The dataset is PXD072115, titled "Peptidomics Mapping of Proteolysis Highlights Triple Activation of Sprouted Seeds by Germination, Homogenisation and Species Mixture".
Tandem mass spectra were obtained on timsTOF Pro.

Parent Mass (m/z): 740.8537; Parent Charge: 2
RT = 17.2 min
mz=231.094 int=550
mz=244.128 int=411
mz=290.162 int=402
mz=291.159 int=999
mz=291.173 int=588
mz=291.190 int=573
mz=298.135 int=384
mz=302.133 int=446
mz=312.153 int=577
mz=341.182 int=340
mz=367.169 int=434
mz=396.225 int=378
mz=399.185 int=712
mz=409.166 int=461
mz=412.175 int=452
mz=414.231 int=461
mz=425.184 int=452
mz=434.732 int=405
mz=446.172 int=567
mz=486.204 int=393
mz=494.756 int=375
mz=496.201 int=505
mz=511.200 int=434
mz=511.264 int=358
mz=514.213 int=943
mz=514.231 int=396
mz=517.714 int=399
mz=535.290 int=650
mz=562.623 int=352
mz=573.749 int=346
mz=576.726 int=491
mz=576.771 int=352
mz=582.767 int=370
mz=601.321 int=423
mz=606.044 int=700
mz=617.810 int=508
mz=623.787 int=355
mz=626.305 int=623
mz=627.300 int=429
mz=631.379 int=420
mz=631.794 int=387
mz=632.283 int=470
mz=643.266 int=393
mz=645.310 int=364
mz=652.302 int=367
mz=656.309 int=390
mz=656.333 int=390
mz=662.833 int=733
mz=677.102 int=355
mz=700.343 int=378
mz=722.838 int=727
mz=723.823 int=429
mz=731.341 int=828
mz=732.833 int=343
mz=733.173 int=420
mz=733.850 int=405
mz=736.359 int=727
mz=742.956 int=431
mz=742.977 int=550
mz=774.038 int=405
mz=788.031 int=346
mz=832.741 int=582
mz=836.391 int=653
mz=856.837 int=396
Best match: ETVSDIGNNM(ox)IKSG
How sure: 30%
Runners-up: anything else 70%
Peaks accounted for:
- b2, 231.094
- b3-H2O, 312.153
- b4-H2O, 399.185
- b5-H2O, 514.213
- b6-H2O, 627.300
- b6, 645.310
- y8, 836.391